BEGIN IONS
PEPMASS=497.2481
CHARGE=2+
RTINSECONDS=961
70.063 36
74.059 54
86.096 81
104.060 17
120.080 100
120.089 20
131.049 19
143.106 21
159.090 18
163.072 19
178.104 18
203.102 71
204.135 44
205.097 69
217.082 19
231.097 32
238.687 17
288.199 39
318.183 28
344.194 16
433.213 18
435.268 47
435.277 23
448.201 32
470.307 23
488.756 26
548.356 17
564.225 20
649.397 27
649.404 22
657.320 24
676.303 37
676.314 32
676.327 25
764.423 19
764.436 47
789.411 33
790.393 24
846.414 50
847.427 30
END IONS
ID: FGLLDEDGK, 0.99
PTMs: none
Formula: C44H68N10O16
Precursor mass error: +0.2 ppm
Bonds covered: 5 of 8
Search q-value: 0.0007
Order taken from the database: L4-D5, E6-D7, G8-K9
Peak annotations: 86.096 [immonium L/I], 120.080 [immonium F], 204.135 [y2], 205.097 [b2], 318.183 [b3], 448.201 [y4], 657.320 [b6-H2O], 676.314 [y6], 789.411 [y7], 846.414 [y8]

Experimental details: organism=Homo sapiens. Experimental condition: run type: pooled QC; method: iterative MS/MS, 4 µl injection, HSA/immunoglobulin depleted. The enzyme used for digestion was trypsin. The method of fragmentation was CID.